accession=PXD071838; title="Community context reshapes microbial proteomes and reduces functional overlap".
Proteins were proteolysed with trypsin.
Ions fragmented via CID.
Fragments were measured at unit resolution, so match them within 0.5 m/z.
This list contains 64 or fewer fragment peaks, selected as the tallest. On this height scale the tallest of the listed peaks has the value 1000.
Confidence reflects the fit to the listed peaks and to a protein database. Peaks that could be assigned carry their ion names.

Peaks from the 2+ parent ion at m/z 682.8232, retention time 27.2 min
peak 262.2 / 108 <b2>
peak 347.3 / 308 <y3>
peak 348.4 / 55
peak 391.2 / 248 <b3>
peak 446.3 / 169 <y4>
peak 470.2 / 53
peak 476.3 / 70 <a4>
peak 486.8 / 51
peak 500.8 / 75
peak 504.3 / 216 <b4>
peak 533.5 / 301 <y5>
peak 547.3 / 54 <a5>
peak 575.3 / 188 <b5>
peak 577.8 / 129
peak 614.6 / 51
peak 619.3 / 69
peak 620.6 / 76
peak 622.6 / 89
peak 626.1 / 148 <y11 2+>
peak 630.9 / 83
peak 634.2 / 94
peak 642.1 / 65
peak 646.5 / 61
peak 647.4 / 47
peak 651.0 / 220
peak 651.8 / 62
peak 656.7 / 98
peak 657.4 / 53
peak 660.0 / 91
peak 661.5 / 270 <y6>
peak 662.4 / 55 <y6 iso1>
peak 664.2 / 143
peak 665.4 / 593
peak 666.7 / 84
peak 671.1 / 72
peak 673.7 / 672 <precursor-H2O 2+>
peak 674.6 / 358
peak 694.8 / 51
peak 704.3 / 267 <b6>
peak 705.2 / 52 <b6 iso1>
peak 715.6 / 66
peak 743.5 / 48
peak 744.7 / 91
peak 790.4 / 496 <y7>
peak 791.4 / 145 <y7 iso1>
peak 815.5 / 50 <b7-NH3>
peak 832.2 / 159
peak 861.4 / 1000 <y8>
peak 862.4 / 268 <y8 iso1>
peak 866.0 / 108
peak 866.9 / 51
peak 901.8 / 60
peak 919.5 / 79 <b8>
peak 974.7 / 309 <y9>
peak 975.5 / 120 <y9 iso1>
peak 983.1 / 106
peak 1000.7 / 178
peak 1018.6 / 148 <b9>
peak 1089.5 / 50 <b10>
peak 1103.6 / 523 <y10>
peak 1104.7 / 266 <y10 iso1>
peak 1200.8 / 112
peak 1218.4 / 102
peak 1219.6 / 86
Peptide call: NM(+15.99)ELAEQSVAEK
Estimated confidence: 99%
Modifications: oxidation on M2
Chemical formula: C55H93N15O23S
Theoretical neutral mass: 1363.6289 Da
Share of listed intensity explained: 62%
Cleavages seen: 10 of 11
Protein match: Oligoendopeptidase, M3 family (SAMN02745229_00297, A0A1M5QFM5)
Precursor neutral mass: 1363.632 Da
Order taken from the database: E11-K12